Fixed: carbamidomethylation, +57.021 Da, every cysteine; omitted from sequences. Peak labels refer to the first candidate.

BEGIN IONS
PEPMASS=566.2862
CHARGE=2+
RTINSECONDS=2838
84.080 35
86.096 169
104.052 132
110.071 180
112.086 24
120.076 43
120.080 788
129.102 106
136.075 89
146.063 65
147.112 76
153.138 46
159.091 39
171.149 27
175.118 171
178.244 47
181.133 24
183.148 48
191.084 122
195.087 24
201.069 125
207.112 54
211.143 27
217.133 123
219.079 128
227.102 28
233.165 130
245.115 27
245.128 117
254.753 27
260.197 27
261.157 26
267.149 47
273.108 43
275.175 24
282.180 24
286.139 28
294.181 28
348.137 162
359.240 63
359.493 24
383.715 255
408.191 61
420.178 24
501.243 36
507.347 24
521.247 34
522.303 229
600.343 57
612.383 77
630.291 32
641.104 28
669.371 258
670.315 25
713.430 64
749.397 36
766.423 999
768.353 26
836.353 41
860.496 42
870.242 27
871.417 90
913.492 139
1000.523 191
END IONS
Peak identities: 175.12 = y1+ | 359.24 = y3+ | 522.30 = y4+ | 669.37 = y5+ | 766.42 = y6+ | 383.72 = y6++ | 913.49 = y7+ | 1000.52 = y8+ | 219.08 = b2+ | 749.40 = y6-NH3+ | 201.07 = b2-H2O+ | 348.14 = b3-H2O+ | 191.08 = a2+ | 217.13 = internal-FP-CO | 245.13 = internal-FP | 408.19 = internal-PFY | 86.10 = imm L/I | 104.05 = imm M | 112.09 = imm R-NH3 | 120.08 = imm F | 136.08 = imm Y
Sequence: MSFPFYIAR
Match confidence: near certain, 99%
Modified residues: none
Formula: C55H78N12O12S
Share of listed intensity explained: 69%
Measured neutral mass: 1130.558 Da
Residues the ladder does not order: I7-A8

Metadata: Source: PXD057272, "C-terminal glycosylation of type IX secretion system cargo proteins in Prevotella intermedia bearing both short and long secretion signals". Biological source: Prevotella intermedia ATCC 25611 = DSM 20706. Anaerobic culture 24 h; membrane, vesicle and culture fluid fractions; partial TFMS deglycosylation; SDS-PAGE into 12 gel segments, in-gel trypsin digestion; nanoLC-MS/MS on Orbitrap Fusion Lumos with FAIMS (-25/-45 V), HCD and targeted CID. The peptides come from proteins digested with trypsin. Spectrometer: Orbitrap Fusion Lumos.